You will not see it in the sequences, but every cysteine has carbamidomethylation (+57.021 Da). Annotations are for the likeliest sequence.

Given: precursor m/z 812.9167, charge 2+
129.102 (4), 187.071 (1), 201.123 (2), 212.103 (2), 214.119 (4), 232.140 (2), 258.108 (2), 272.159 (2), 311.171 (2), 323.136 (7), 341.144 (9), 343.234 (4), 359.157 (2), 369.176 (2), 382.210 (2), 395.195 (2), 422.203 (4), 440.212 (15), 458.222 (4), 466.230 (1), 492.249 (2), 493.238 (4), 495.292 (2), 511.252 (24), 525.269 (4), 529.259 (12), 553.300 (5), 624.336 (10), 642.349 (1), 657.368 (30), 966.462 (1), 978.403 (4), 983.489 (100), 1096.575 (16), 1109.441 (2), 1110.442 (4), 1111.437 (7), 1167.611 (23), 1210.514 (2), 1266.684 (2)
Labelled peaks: {"983.49": "y9", "657.37": "y6", "511.25": "b6-H2O", "1167.61": "y11", "1096.58": "y10", "440.21": "b5-H2O", "529.26": "b6", "624.34": "b7-H2O", "341.14": "b4-H2O", "458.22": "b5", "258.11": "b3", "1266.68": "y12", "232.14": "y2", "359.16": "b4", "201.12": "internal-TV", "212.10": "internal-PN", "272.16": "internal-ATV", "492.25": "y9²⁺", "966.46": "y9-NH3", "642.35": "b7", "187.07": "b2"}
Putative peptide: EGATVAIPNDPTNLGR
Confidence: 99%
PTMs: none
Formula: C68H113N21O25
Theoretical neutral mass: 1623.8216 Da
Mass error: -1.7 ppm
Backbone bonds with an ion: 8 of 15
Protein match: Lipoprotein 28 (nlpA, Q8XC50)
Location: 130-145
Taxon: Escherichia coli

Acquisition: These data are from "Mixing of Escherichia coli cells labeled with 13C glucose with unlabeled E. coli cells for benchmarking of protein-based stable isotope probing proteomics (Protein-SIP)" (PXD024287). Sample organism: Escherichia coli. Sample conditions: strain: K-12; material: cell pellet; medium: M9 minimal medium with glucose. Protein cleavage by trypsin. Acquisition: HCD on Q Exactive Plus.